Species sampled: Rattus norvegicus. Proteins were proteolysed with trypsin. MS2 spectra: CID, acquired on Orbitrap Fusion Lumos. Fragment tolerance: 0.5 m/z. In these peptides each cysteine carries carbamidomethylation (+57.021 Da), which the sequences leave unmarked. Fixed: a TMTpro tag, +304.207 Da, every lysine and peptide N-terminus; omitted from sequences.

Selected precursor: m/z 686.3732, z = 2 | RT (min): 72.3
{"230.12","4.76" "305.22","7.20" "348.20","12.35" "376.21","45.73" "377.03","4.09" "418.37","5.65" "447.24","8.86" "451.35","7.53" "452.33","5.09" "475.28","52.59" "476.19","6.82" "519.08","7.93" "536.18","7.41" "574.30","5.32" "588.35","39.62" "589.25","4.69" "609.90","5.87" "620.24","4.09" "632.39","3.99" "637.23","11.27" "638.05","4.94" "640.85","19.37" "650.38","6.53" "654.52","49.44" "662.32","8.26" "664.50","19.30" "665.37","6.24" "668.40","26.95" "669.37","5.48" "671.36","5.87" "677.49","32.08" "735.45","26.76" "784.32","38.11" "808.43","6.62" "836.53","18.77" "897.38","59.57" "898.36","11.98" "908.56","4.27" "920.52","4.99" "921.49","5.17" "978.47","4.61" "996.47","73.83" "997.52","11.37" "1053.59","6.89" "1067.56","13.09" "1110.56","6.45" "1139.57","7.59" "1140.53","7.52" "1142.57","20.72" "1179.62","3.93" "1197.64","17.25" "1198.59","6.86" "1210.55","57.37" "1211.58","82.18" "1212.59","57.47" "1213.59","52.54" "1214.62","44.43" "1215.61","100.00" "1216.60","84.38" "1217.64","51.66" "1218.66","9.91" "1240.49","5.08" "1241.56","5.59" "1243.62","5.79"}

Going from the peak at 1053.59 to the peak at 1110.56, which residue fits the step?
Observed difference: 56.97. Matching residue: glycine (G). Residue mass: 57.02.

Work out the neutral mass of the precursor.
1370.732 Da. Working: subtract the proton mass 1.00728 from the m/z, then multiply by 2.

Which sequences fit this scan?
AVIFTCGGSR [very strong, 99%]

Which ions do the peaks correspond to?
996.47 y9, 897.38 y8, 475.28 b2, 376.21 y4 or b1, 588.35 b3, 784.32 y7, 677.49 precursor-H2O²⁺, 735.45 b4, 836.53 b5, 1197.64 b9, 348.20 a1, 898.36 y8 M+1, 997.52 y9 M+1, 637.23 y6, 447.24 a2, 519.08 y5-NH3, 536.18 y5, 1053.59 b7, 1198.59 b9 M+1, 476.19 b2 M+1, 1110.56 b8, 638.05 y6 M+1, 589.25 b3 M+1, 620.24 y6-NH3, 1179.62 b9-H2O

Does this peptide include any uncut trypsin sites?
Missed cleavages: none.

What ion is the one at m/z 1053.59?
At m/z 1053.59 the ion is b7, which denotes the first 7 residues (AVIFTCG), charge 1+.